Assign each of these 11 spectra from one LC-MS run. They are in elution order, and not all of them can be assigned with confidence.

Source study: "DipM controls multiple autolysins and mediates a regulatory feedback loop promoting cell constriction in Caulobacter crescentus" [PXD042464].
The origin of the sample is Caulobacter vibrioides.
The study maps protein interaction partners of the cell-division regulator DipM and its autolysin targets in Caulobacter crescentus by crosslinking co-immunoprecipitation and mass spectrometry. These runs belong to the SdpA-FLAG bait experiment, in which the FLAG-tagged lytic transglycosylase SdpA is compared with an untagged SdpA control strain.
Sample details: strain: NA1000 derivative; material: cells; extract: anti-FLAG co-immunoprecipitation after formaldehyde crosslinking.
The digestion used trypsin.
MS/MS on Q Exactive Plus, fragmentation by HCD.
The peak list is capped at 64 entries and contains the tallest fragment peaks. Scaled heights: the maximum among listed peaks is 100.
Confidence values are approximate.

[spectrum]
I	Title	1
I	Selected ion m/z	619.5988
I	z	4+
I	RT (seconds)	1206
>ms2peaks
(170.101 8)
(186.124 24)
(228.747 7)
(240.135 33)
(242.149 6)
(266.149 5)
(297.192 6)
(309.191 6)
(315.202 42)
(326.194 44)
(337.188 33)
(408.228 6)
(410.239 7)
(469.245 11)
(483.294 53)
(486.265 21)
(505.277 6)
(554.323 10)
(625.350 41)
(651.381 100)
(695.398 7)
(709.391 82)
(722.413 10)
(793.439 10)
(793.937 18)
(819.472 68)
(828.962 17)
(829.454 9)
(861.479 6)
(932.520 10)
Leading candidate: GKTQAPAAKVEPAPAPAAPAPAPAPAK
Estimated probability: 90%
Lower-ranked matches: none
Calculated monoisotopic mass: 2474.3645 Da
Matched intensity: 92%
Bond coverage: 11 of 26
Order taken from the database: G1-K2, T3-A5, P6-A13, P14-A15, P16-A17, P23-A24, P25-K27
Ions assigned:
186.12 b2
240.14 int. APA
242.15 y5^2
266.15 int. PAP
297.19 y3-H2O
315.20 y3
326.19 y7^2
337.19 int. PAPA
410.24 y9^2
469.25 b5-NH3
483.29 y5
486.27 b5
505.28 int. PAPAPA
554.32 y6
625.35 b13^2
651.38 y7
709.39 b15^2
722.41 y8
793.44 b17^2
793.94 b17^2 iso1
819.47 y9
828.96 b18^2

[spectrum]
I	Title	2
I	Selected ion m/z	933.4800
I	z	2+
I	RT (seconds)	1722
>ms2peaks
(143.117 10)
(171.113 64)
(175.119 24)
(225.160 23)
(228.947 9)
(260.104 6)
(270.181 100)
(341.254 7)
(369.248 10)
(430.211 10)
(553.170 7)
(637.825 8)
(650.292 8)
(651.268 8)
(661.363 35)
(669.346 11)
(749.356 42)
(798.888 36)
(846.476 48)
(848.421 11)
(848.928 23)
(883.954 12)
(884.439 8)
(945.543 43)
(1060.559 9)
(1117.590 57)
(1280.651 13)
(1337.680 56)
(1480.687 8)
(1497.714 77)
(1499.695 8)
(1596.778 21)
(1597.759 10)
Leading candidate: VAVVC(cam)GYGDVGKGSAASLR
Estimated probability: 99%
Lower-ranked matches: none
Calculated monoisotopic mass: 1864.9465 Da
Matched intensity: 89%
Bond coverage: 12 of 18
Order taken from the database: G11-K12, G13-L18
Ions assigned:
143.12 a2
171.11 b2
175.12 y1
260.10 int. VC(cam)
270.18 b3
341.25 a4
369.25 b4
430.21 int. AVVC(cam)
661.36 y7
669.35 y14^2
749.36 b7
798.89 y16^2
846.48 y9
848.42 y17^2
848.93 y17^2 iso1
883.95 y18^2
945.54 y10
1060.56 y11
1117.59 y12
1280.65 y13
1337.68 y14
1480.69 y15-NH3
1497.71 y15
1596.78 y16

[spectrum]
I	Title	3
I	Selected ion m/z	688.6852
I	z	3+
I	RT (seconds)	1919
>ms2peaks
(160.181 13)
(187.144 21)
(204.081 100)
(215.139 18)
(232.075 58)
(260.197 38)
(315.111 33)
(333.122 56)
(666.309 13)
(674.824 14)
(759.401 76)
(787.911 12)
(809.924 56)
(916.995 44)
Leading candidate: C(cam)ATITPDEQRVEEFKLK
Estimated probability: 90%
Lower-ranked matches: none
Calculated monoisotopic mass: 2063.0357 Da
Matched intensity: 91%
Bond coverage: 5 of 16
Order taken from the database: C1-A2, P6-K15, L16-K17
Ions assigned:
187.14 int. TI-CO
204.08 a2
215.14 int. TI
232.08 b2
260.20 y2
315.11 b3-H2O
333.12 b3
759.40 y12^2
809.92 y13^2
917.00 y15^2

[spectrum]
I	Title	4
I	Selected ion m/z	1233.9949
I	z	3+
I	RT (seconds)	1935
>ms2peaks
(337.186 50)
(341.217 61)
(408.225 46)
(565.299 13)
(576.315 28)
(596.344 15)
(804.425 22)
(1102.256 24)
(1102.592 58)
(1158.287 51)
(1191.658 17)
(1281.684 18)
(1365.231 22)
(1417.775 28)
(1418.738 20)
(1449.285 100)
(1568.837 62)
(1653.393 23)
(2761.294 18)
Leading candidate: VEPAPAPAAPAPAPAPAKAPEPAAAAPEPVKAAEPASPPK
Estimated probability: 60%
Lower-ranked matches: none
Ions assigned:
337.19 int. PAPA
341.22 y3
408.23 int. PAPAA
565.30 b6
596.34 y6
804.43 b9
1191.66 y12
1417.78 y14

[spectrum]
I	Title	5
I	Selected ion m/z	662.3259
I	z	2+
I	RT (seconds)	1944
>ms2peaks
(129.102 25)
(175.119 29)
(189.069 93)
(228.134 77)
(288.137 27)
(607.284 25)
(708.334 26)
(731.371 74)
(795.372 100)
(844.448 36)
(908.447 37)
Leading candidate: GMVQLSTGDM(ox)LR
Estimated probability: 99%
Lower-ranked matches: none
Calculated monoisotopic mass: 1322.6323 Da
Matched intensity: 95%
Bond coverage: 7 of 11
Order taken from the database: G1-M2, G8-L11
Ions assigned:
175.12 y1
189.07 b2
228.13 int. VQ
288.14 b3
607.28 y5
708.33 y6
731.37 y7-CH4SO
795.37 y7
844.45 y8-CH4SO
908.45 y8

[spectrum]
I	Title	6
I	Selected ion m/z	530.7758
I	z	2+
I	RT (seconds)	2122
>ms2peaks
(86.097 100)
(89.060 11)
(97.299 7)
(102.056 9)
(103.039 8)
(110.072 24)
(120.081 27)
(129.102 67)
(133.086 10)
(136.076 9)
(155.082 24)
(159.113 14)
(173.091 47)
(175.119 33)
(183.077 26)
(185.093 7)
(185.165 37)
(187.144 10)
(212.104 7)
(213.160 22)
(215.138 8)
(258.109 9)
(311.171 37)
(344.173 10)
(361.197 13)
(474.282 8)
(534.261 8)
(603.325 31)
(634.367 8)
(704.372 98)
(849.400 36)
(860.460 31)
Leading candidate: EAGVTEIWR
Estimated probability: 99%
Lower-ranked matches: none
Calculated monoisotopic mass: 1059.5349 Da
Matched intensity: 52%
Bond coverage: 7 of 8
Order taken from the database: E1-A2
Ions assigned:
86.10 L/I immonium
102.06 a1
173.09 a2
175.12 y1
183.08 b2-H2O
258.11 b3
344.17 y2-NH3
361.20 y2
474.28 y3
603.33 y4
704.37 y5
860.46 y7

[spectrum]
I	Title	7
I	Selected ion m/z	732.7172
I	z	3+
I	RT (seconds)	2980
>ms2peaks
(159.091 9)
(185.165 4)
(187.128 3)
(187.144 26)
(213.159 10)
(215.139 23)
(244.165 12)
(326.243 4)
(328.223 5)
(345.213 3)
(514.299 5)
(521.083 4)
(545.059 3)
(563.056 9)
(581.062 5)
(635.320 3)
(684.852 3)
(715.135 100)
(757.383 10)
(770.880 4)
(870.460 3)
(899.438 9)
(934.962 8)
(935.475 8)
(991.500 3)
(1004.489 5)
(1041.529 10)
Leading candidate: TLLAWAGDNPEREGLIDTPK
Estimated probability: 90%
Lower-ranked matches: none
Calculated monoisotopic mass: 2195.1222 Da
Matched intensity: 36%
Bond coverage: 7 of 19
Order taken from the database: T1-L2, W5-A6, G7-D8, N9-D17, P19-K20
Ions assigned:
159.09 W immonium
187.14 a2
215.14 b2
244.17 y2
328.22 b3
345.21 y3
684.85 y12^2
770.88 y14^2
899.44 y16^2
934.96 y17^2
991.50 y18^2
Apparently also in the isolation window: VILVGNLGADPEIR, 2+, precursor 733.42. Ions: b2 213.16, b3 326.24, y4 514.30, y7 757.38, y8 870.46, y10 1041.53

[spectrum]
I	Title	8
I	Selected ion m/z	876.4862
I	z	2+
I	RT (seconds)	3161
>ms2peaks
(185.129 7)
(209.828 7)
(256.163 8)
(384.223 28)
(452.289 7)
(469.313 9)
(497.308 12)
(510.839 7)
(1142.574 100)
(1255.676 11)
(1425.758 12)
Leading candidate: LAAAGILPGASGAEDVLAR
Estimated probability: 90%
Lower-ranked matches: none
Calculated monoisotopic mass: 1750.9577 Da
Matched intensity: 90%
Bond coverage: 6 of 18
Order taken from the database: L1-A2, P8-R19
Ions assigned:
185.13 b2
256.16 b3
384.22 b5
469.31 a6
497.31 b6
1142.57 y12
1255.68 y13
1425.76 y15

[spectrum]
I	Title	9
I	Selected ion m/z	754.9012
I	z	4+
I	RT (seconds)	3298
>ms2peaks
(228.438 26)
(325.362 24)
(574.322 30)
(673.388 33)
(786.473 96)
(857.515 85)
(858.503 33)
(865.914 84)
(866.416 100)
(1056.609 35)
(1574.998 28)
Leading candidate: EVASKTNDKAGDGTTTATVLAQAIVQEGLK
Estimated probability: 60%
Lower-ranked matches: none
Ions assigned:
574.32 y5
673.39 y6
786.47 y7
857.52 y8
865.91 b18-H2O^2
866.42 b18-NH3^2
1056.61 y10

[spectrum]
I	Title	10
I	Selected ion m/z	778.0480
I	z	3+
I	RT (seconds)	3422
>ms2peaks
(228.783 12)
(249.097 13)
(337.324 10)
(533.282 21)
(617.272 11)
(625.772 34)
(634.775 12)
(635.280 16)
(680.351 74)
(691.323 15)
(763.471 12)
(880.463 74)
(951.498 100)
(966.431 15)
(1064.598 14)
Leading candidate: (pyro)-QHQKGESTSTNSIASIFAWTR
Estimated probability: 90%
Lower-ranked matches: none
Calculated monoisotopic mass: 2331.1244 Da
Matched intensity: 90%
Bond coverage: 8 of 20
Order taken from the database: Q1-H2, Q3-E6, S7-S9, T10-S12, S15-I16, A18-R21
Ions assigned:
249.10 b2
533.28 y4
625.77 b12-H2O^2
634.78 b12^2
635.28 b12^2 iso1
680.35 y5
691.32 b6
880.46 y7
951.50 y8
966.43 b9
1064.60 y9

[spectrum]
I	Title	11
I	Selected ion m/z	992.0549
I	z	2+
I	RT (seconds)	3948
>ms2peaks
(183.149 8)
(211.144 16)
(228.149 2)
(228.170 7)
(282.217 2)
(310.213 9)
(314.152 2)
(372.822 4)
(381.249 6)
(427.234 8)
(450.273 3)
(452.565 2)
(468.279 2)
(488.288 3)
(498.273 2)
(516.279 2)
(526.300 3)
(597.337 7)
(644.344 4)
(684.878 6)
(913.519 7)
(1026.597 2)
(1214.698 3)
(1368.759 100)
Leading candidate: ASFPLVPGSTIGVLGGGQLGR
Estimated probability: 90%
Lower-ranked matches: none
Calculated monoisotopic mass: 1982.0949 Da
Matched intensity: 81%
Bond coverage: 6 of 20
Order taken from the database: A1-L5, P7-G8, S9-T10, G12-L14, G15-R21
Ions assigned:
183.15 int. PL-CO
211.14 int. PL
310.21 int. PLV
488.29 a5
498.27 b5-H2O
516.28 b5
597.34 b6-H2O
644.34 y7
684.88 y15^2
913.52 y10
1026.60 y11
1214.70 y13
1368.76 y15